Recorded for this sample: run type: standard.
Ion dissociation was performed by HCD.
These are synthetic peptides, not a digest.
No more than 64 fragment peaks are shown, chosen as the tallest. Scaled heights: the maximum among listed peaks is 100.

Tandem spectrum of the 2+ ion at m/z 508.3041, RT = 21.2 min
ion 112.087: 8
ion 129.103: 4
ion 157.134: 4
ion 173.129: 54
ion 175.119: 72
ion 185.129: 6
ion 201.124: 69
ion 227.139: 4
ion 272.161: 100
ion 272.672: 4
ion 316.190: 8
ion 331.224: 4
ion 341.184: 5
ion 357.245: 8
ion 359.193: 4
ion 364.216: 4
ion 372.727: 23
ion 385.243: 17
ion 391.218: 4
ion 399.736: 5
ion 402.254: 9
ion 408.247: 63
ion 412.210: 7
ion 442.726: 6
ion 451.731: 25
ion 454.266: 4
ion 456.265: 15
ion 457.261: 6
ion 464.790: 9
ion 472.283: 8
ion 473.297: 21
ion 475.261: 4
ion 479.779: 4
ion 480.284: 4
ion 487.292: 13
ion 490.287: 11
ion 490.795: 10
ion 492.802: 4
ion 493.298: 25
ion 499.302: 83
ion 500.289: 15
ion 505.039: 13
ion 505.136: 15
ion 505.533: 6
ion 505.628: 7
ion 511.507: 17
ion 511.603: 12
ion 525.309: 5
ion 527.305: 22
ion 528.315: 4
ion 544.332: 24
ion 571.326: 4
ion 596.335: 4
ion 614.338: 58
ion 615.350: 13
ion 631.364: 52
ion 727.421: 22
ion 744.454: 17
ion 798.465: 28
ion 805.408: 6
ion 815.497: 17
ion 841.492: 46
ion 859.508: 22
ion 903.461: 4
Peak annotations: 112.087 imm R-NH3 | 157.134 int. LA-CO | 173.129 a2 | 175.119 y1 | 185.129 int. LA | 201.124 b2 | 272.161 b3 | 272.672 y5²⁺ | 316.190 y6²⁺ | 331.224 y2 | 364.216 y7-NH3²⁺ | 372.727 y7²⁺ | 385.243 b4 | 399.736 y8-NH3²⁺ | 402.254 y3 | 408.247 y8²⁺ | 454.266 b5-H2O | 456.265 y4-NH3 | 464.790 y9²⁺ | 472.283 b5 | 473.297 y4 | 499.302 prec-H2O²⁺ | 525.309 b6-H2O | 527.305 y5-NH3 | 544.332 y5 | 596.335 b7-H2O | 614.338 y6-NH3 | 631.364 y6 | 727.421 y7-NH3 | 744.454 y7 | 798.465 y8-NH3 | 815.497 y8 | 841.492 b9
Candidates: {"SLALSAAARR": "99%"}
Modified residues: none
Calculated mass: 1014.5934 Da
Error: +0.2 ppm
Matched intensity: 76%
Cleavages seen: 9 of 9